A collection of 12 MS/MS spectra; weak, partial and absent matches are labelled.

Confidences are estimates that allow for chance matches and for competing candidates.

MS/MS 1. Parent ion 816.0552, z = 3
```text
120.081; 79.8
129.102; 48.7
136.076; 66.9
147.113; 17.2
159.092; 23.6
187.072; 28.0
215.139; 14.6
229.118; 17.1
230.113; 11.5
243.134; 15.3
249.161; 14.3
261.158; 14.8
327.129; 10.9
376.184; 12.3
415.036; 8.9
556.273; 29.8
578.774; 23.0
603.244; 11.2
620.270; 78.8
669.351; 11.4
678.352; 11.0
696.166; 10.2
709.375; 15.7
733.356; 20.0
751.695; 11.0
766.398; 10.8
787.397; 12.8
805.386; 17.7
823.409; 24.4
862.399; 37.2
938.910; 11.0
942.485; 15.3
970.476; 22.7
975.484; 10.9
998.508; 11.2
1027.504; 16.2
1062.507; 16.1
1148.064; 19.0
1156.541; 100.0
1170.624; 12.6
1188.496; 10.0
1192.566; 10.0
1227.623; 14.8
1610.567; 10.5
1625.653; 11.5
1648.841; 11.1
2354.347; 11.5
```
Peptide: IREYFGGFGEVESIELPM[+15.9949]DNK
Match probability: 99%
Other candidates: none in contention
Mods: oxidation on M18 | Chemical formula: C109H164N26O36S | Cleavages seen: 14 of 20 | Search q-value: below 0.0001 | From protein: Heterogeneous nuclear ribonucleoprotein D0 (HNRNPD, Q14103) | Precursor neutral mass: 2445.144 Da
Fragment matches: [(120.081, "immonium F"), (129.102, "y1-H2O"), (136.076, "immonium Y"), (147.113, "y1"), (187.072, "int. GE"), (215.139, "int. IE-CO"), (229.118, "int. EV"), (243.134, "int. IE"), (261.158, "y2"), (376.184, "y3"), (556.273, "y5-CH4SO"), (578.774, "b10++"), (603.244, "y5-NH3"), (620.270, "y5"), (709.375, "b5"), (733.356, "y6"), (766.398, "b6"), (805.386, "b7-H2O"), (823.409, "b7"), (862.399, "y7"), (942.485, "a8"), (970.476, "b8"), (975.484, "y8"), (1027.504, "b9"), (1062.507, "y9"), (1156.541, "b10")]

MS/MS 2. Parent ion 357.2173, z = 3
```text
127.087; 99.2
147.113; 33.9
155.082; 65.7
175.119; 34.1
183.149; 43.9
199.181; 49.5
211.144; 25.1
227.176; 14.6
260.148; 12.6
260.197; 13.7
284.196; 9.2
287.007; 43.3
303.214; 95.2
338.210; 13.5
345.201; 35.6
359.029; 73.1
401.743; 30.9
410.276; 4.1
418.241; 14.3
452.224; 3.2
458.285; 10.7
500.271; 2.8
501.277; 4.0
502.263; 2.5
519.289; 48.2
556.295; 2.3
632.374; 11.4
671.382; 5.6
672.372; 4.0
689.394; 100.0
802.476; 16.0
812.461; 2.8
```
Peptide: GPLLGITDKR
Match probability: 99%
Other candidates: none in contention
Mods: none | Chemical formula: C47H84N14O14 | Cleavages seen: 9 of 9 | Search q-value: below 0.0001 | From protein: Aprataxin and PNK-like factor (APLF, Q8IW19) | Precursor neutral mass: 1068.630 Da
Fragment matches: [(127.087, "a2"), (155.082, "b2"), (175.119, "y1"), (183.149, "int. PL-CO"), (199.181, "int. LL-CO"), (211.144, "int. PL"), (227.176, "int. LL"), (260.148, "y4++"), (284.196, "int. LLG"), (303.214, "y2"), (338.210, "y9+++"), (345.201, "y6++"), (401.743, "y7++"), (418.241, "y3"), (458.285, "y8++"), (501.277, "y4-H2O"), (502.263, "y4-NH3"), (519.289, "y4"), (632.374, "y5"), (671.382, "y6-H2O"), (672.372, "y6-NH3"), (689.394, "y6"), (802.476, "y7")]

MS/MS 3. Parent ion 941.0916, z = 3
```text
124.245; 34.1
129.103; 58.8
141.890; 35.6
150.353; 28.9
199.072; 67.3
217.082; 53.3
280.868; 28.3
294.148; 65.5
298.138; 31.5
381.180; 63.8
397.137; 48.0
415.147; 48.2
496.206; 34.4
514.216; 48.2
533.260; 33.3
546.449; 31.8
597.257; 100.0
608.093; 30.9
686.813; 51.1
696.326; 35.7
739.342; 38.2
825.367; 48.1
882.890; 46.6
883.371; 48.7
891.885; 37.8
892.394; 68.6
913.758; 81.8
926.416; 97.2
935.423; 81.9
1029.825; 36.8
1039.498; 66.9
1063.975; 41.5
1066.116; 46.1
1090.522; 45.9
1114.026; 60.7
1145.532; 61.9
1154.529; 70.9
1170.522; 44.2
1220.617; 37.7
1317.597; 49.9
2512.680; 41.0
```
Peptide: ESESVSKEEKEQNYDLTEVSESM[+15.9949]K
Match probability: 90%
Other candidates: none in contention
Mods: oxidation on M23 | Chemical formula: C115H185N29O51S | Cleavages seen: 11 of 23 | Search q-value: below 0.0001 | From protein: Protein ecdysoneless homolog (ECD, O95905) | Precursor neutral mass: 2820.253 Da
Fragment matches: [(129.103, "y1-H2O"), (199.072, "b2-H2O"), (217.082, "b2"), (294.148, "y2"), (381.180, "y3"), (415.147, "b4-H2O"), (514.216, "b5-H2O"), (533.260, "y5-CH4SO"), (597.257, "y5"), (686.813, "b12-H2O++"), (696.326, "y6"), (825.367, "y7"), (882.890, "b15-H2O++"), (883.371, "b15-NH3++"), (891.885, "b15++"), (892.394, "b15++ isotope"), (926.416, "y8"), (935.423, "precursor-NH3+++"), (1039.498, "y9"), (1090.522, "y10-CH4SO"), (1145.532, "y19++"), (1154.529, "y10"), (1317.597, "y11")]

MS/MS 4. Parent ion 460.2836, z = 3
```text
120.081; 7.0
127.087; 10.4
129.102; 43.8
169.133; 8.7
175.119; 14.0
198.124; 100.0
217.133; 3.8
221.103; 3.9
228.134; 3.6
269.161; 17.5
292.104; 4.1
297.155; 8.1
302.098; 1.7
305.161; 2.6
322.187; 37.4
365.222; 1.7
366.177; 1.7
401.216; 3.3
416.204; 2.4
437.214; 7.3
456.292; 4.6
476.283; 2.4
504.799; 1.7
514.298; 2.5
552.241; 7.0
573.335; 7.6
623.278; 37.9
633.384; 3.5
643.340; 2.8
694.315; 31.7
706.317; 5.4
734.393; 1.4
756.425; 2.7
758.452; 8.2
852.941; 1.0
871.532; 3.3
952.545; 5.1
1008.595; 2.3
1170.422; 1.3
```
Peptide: IKGKPVLELPER
Match probability: 90%
Other candidates: none in contention
Mods: none | Chemical formula: C63H111N17O17 | Cleavages seen: 7 of 11 | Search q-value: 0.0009 | From protein: Helicase-like transcription factor (HLTF, Q14527) | Precursor neutral mass: 1377.829 Da
Fragment matches: [(175.119, "y1"), (401.216, "y3"), (514.298, "y4"), (633.384, "y11++"), (643.340, "y5"), (756.425, "y6"), (952.545, "y8")]

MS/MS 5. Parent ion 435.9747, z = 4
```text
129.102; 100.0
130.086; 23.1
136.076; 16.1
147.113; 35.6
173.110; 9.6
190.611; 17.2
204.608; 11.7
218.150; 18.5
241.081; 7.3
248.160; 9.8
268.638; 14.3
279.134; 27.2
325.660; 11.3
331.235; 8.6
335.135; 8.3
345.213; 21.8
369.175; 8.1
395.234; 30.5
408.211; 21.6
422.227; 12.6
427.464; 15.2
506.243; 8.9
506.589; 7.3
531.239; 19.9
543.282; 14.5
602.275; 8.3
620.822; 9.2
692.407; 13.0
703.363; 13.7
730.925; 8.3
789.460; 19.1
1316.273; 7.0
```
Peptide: NGNKSDQAHPPIHPTK
Match probability: 90%
Other candidates: none in contention
Mods: none | Chemical formula: C74H117N25O24 | Cleavages seen: 6 of 15 | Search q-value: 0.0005 | From protein: DNA topoisomerase 3-alpha (TOP3A, Q13472) | Precursor neutral mass: 1739.870 Da
Fragment matches: [(129.102, "y1-H2O"), (130.086, "y1-NH3"), (147.113, "y1"), (173.110, "y3++"), (248.160, "y2"), (345.213, "y3"), (395.234, "y7++"), (620.822, "y11++"), (692.407, "y6"), (789.460, "y7")]

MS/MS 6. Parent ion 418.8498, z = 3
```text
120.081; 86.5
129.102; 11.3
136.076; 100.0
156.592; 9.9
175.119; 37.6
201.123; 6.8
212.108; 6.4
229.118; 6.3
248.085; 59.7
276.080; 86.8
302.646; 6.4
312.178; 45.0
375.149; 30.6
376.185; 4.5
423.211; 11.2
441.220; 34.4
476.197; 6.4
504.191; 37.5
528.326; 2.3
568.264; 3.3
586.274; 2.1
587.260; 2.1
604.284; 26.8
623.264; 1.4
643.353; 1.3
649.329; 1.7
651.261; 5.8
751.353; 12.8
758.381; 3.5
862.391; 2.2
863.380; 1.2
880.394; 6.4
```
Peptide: GWEFMWNER
Match probability: 50%
Other candidates: GWEMFWNER (35%); none of these (15%)
The peaks leave doubt about the order of one residue pair.
Precursor neutral mass: 1253.528 Da
Fragment matches (best match): [(120.081, "immonium F"), (175.119, "y1"), (302.646, "y4++"), (586.274, "y4-H2O"), (587.260, "y4-NH3"), (604.284, "y4"), (623.264, "a5"), (651.261, "b5")]

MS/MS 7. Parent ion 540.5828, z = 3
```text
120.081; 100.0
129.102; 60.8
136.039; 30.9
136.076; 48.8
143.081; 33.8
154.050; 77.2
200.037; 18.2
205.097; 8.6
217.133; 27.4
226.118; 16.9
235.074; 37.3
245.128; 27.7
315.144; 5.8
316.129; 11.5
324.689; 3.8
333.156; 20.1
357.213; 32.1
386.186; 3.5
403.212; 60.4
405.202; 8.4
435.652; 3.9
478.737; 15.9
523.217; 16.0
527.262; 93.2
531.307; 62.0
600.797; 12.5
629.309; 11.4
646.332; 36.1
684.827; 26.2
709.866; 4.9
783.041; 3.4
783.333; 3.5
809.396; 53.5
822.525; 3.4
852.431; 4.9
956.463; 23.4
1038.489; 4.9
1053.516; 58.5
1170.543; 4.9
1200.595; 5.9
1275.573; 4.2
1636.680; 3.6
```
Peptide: SM[+15.9949]QGFPFYDKPMR
Match probability: 99%
Other candidates: none in contention
Mods: oxidation on M2 | Chemical formula: C73H106N18O20S2 | Cleavages seen: 9 of 12 | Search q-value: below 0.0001 | From protein: U1 small nuclear ribonucleoprotein A (SNRPA, P09012) | Precursor neutral mass: 1618.727 Da
Fragment matches: [(120.081, "immonium F"), (136.076, "immonium Y"), (205.097, "int. GF"), (217.133, "int. FP-CO"), (235.074, "b2"), (245.128, "int. FP"), (333.156, "int. QGF"), (386.186, "y3-NH3"), (403.212, "y3"), (405.202, "y6++"), (478.737, "y7++"), (523.217, "int. PFYD"), (527.262, "y8++"), (531.307, "y4"), (600.797, "y9++"), (629.309, "y10++"), (646.332, "y5"), (684.827, "y11-NH3++"), (809.396, "y6"), (956.463, "y7"), (1053.516, "y8"), (1200.595, "y9")]

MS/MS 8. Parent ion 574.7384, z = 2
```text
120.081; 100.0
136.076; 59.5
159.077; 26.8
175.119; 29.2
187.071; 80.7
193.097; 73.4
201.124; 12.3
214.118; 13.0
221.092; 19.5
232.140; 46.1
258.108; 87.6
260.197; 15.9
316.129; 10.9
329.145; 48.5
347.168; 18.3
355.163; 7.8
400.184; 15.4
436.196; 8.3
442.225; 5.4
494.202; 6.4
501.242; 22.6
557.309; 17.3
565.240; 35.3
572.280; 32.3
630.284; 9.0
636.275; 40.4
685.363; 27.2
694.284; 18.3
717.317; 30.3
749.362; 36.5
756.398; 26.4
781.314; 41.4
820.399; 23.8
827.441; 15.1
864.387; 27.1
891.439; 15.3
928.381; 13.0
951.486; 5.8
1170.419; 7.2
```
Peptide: GYFSEEM[+15.9949]NR
Match probability: 99%
Other candidates: none in contention
Mods: oxidation on M7 | Chemical formula: C48H69N13O18S | Cleavages seen: 6 of 8 | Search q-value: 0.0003 | From protein: Plectin (PLEC, Q15149) | Precursor neutral mass: 1147.462 Da
Fragment matches: [(120.081, "immonium F"), (136.076, "immonium Y"), (175.119, "y1"), (193.097, "a2"), (221.092, "b2"), (436.196, "y3"), (501.242, "y4-CH4SO"), (565.240, "y4"), (630.284, "y5-CH4SO"), (694.284, "y5"), (717.317, "y6-CH4SO"), (781.314, "y6"), (864.387, "y7-CH4SO"), (928.381, "y7")]

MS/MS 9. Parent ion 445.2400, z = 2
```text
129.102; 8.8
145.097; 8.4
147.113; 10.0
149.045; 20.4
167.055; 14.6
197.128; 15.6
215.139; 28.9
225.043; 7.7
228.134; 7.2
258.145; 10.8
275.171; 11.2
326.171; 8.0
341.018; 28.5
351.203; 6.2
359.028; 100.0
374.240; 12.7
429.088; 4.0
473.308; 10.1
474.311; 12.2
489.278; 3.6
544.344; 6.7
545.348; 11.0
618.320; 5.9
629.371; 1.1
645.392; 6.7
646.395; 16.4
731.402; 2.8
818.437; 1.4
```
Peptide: ASQEAKQK
Match probability: 90%
Other candidates: none in contention
Mods: none | Chemical formula: C36H64N12O14 | Cleavages seen: 4 of 7 | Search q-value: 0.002 | From protein: Plasmalemma vesicle-associated protein (PLVAP, Q9BX97) | Precursor neutral mass: 888.465 Da
Fragment matches: [(129.102, "y1-H2O"), (147.113, "y1"), (258.145, "y2-NH3"), (275.171, "y2"), (731.402, "y6"), (818.437, "y7")]

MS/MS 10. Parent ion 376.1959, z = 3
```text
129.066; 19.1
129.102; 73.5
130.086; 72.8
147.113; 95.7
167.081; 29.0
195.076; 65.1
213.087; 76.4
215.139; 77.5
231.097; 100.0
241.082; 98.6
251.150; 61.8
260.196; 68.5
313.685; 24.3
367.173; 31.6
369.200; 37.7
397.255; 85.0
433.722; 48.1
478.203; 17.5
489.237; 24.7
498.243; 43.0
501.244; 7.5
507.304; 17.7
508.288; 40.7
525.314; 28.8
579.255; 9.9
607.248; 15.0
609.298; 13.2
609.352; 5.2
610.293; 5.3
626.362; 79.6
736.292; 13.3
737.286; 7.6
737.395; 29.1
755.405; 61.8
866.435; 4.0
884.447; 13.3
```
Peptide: IEEETQHLK
Match probability: 99%
Other candidates: none in contention
Mods: none | Chemical formula: C48H79N13O18 | Cleavages seen: 7 of 8 | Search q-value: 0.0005 | From protein: DNA replication ATP-dependent helicase/nuclease DNA2 (DNA2, P51530) | Precursor neutral mass: 1125.566 Da
Fragment matches: [(129.102, "y1-H2O"), (130.086, "y1-NH3"), (147.113, "y1"), (213.087, "int. ET-H2O"), (215.139, "a2"), (231.097, "int. ET"), (251.150, "int. HL"), (260.196, "y2"), (313.685, "y5++"), (367.173, "int. TQH"), (369.200, "y6-H2O++"), (397.255, "y3"), (433.722, "y7-H2O++"), (498.243, "y8-H2O++"), (507.304, "y4-H2O"), (508.288, "y4-NH3"), (525.314, "y4"), (626.362, "y5"), (737.395, "y6-H2O"), (755.405, "y6"), (866.435, "y7-H2O"), (884.447, "y7")]

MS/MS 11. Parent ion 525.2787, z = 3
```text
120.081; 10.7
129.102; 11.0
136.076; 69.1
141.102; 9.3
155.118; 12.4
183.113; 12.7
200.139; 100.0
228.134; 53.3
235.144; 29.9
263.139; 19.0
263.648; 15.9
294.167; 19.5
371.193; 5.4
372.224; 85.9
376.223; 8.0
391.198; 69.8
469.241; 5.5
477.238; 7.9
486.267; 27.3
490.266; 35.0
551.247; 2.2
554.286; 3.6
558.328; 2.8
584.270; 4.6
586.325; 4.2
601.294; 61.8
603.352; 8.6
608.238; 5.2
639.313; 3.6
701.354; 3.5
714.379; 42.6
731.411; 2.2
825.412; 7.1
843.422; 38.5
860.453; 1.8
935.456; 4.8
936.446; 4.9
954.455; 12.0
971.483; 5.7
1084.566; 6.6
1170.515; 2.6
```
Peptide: NIYVLQELDNPGAK
Match probability: 99%
Other candidates: none in contention
Mods: none | Chemical formula: C70H112N18O23 | Cleavages seen: 9 of 13 | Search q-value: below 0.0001 | From protein: X-ray repair cross-complementing protein 6 (XRCC6, P12956) | Precursor neutral mass: 1572.814 Da
Fragment matches: [(129.102, "y1-H2O"), (136.076, "immonium Y"), (200.139, "a2"), (228.134, "b2"), (235.144, "int. YV-CO"), (263.139, "int. YV"), (371.193, "int. LQE"), (372.224, "y4"), (376.223, "int. IYV"), (391.198, "b3"), (469.241, "y5-NH3"), (477.238, "y9-H2O++"), (486.267, "y5"), (490.266, "b4"), (584.270, "y6-NH3"), (586.325, "b5-NH3"), (601.294, "y6"), (603.352, "b5"), (714.379, "y7"), (731.411, "b6"), (825.412, "y8-H2O"), (843.422, "y8"), (860.453, "b7"), (954.455, "y9-NH3"), (971.483, "y9"), (1084.566, "y10")]

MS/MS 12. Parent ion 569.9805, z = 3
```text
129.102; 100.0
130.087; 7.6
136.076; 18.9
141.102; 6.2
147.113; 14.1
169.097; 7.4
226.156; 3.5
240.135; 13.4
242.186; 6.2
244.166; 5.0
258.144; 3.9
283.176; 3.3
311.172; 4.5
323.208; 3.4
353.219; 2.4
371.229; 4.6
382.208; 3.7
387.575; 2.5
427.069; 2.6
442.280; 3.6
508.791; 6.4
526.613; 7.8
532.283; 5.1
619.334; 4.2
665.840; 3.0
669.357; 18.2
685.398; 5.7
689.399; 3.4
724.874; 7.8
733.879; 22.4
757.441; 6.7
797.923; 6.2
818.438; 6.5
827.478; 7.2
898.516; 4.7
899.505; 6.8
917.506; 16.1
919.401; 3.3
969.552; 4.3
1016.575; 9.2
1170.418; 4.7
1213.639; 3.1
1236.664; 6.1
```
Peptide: LKETGYVVERPSTTK
Match probability: 99%
Other candidates: none in contention
Mods: none | Chemical formula: C75H126N20O25 | Cleavages seen: 9 of 14 | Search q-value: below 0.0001 | From protein: Bcl-2-associated transcription factor 1 (BCLAF1, Q9NYF8) | Precursor neutral mass: 1706.920 Da
Fragment matches: [(129.102, "y1-H2O"), (130.087, "y1-NH3"), (136.076, "immonium Y"), (147.113, "y1"), (242.186, "b2"), (258.144, "y5-H2O++"), (353.219, "b3-H2O"), (371.229, "b3"), (508.791, "y9++"), (532.283, "y14+++"), (669.357, "y12++"), (689.399, "y6"), (724.874, "y13-H2O++"), (733.879, "y13++"), (797.923, "y14++"), (818.438, "y7"), (917.506, "y8"), (1016.575, "y9"), (1236.664, "y11")]

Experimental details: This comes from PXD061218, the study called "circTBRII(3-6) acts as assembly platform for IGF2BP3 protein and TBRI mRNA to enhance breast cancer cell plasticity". Source species: Homo sapiens. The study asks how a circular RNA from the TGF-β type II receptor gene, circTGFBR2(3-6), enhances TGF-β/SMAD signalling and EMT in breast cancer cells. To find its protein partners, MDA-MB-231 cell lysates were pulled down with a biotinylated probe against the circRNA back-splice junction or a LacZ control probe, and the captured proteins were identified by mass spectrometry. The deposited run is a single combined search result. Recorded for this sample: strain: MDA-MB-231; material: cell lysate; extract: RNA pull-down with biotinylated antisense probe, on-bead tryptic digest. Protease used: trypsin. Instrument: Orbitrap Exploris 480 (fragmentation by HCD).